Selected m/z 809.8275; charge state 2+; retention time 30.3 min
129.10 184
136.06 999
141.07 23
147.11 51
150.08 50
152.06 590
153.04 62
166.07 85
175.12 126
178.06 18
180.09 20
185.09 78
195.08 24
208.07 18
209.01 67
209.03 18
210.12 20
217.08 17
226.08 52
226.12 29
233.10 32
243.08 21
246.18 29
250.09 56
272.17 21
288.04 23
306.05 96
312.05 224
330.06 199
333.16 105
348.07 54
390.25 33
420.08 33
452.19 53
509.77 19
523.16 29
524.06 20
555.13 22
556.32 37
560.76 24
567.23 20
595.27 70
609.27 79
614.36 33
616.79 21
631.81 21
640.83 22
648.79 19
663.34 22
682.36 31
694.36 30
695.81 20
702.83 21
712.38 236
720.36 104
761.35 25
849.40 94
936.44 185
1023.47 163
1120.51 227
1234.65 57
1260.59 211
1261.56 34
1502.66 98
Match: EMAS[Phospho]PSSESNESKR
Confidence: near certain, 99%
Modifications: phosphorylation on S4
Elemental formula: C59H100N19O30PS
Explained intensity: 23%
Bonds covered: 7 of 13
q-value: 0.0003
Protein: SEC23-interacting protein (Sec23ip, Q6NZC7)
Position in protein: 732-745
Species: Mus musculus
Observed mass: 1617.640 Da
Order not fixed by the main ion series: E1-S4, S9-E11, S12-K13
Peak annotations:
175.12 → y1
233.10 → a2
243.08 → b2-H2O
390.25 → y3
560.76 → y10 2+
595.27 → y11-H3PO4 2+
720.36 → y6
849.40 → y7
936.44 → y8
1023.47 → y9
1120.51 → y10
1260.59 → y12-H3PO4

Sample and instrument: The sample was prepared from Mus musculus. Digestion enzyme: trypsin. MS instrument: Q Exactive HF.